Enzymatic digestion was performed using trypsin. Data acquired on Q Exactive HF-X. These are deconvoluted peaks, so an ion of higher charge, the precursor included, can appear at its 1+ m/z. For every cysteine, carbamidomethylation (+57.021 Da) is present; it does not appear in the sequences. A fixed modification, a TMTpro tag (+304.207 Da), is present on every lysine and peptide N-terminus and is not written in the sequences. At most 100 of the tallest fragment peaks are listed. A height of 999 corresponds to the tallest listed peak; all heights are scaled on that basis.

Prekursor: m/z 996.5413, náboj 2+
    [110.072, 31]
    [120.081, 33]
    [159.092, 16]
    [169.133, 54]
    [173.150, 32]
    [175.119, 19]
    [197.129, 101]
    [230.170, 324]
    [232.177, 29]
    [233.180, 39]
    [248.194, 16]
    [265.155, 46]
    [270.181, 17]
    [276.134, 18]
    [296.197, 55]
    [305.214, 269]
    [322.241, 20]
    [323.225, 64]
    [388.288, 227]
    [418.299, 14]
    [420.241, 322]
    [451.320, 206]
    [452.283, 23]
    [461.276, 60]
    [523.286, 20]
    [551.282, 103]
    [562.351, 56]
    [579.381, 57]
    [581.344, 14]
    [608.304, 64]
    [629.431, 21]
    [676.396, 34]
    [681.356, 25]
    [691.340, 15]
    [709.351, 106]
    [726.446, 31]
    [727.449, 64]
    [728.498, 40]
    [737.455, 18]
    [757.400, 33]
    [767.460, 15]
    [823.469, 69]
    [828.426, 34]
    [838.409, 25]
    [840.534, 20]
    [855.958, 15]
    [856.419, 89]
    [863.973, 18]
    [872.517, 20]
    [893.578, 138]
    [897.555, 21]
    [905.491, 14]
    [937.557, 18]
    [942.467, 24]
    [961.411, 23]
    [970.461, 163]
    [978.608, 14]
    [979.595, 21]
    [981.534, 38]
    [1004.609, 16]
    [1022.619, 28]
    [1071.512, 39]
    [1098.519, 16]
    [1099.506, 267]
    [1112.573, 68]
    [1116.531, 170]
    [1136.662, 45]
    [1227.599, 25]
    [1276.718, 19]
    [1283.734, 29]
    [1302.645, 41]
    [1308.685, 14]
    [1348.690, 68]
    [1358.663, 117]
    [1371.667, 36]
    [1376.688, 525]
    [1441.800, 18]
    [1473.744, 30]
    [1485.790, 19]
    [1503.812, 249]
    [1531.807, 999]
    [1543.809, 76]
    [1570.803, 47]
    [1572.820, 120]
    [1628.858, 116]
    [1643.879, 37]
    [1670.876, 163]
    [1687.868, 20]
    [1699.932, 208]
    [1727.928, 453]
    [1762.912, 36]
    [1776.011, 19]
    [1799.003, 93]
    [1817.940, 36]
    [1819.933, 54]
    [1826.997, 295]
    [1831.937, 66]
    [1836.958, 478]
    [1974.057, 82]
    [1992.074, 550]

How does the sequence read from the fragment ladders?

Given a precursor m/z of 996.5413 and a charge of 2+, the neutral mass equals 1991.068 Da.

y series, read from the C-terminus, starting from water plus a proton (19.018):
y2 265.155: +246.137 = maybe F + V; order not shown
y4 461.276: +196.121 = maybe P + V; order not shown
y5 893.578: +432.302 = K(+304.21)
y6 1022.619: +129.041 = E
y7 1136.662: +114.043 = N
y8 1283.734: +147.072 = F
y10 1441.800: +158.066 = maybe A + S, or G + T; order not shown
Remaining mass between the last y ion and MH+: 550.28 = maybe D + M, after taking off the terminal +304.21; order not shown

b series, read from the N-terminus, beginning at a proton (1.007):
b1 420.241: +419.234 = D with the terminal +304.21
b2 551.282: +131.041 = M
b3 608.304: +57.022 = G
b4 709.351: +101.047 = T
b5 856.419: +147.068 = F
b6 970.461: +114.042 = N
b7 1099.506: +129.045 = E
b8 1531.807: +432.301 = K(+304.21)
b9 1628.858: +97.051 = P
b10 1727.928: +99.070 = V
b11 1826.997: +99.069 = V
Last b -> MH+ - H2O (whole peptide): 147.07 = F

The matching sequence is DMGTFNEKPVVF, which has a calculated mass of 1991.068 Da.

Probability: 0.99
Peak identities:
120.081 imm(F)
265.155 y2
296.197 int(PVV)
305.214 cleaved tag
420.241 b1
461.276 y4
523.286 a2
551.282 b2
608.304 b3
629.431 int(KPV)
676.396 int(NEK)
681.356 a4
691.340 b4-H2O
709.351 b4
728.498 int(KPVV)
757.400 b8-H2O++
828.426 a5
838.409 b5-H2O
855.958 b10-NH3++
856.419 b5
893.578 y5
905.491 b11-NH3++
942.467 a6
970.461 b6
1004.609 y6-H2O
1022.619 y6
1071.512 a7
1099.506 b7
1136.662 y7
1283.734 y8
1441.800 y10
1503.812 a8
1531.807 b8
1628.858 b9
1699.932 a10
1727.928 b10
1799.003 a11
1826.997 b11
1992.074 p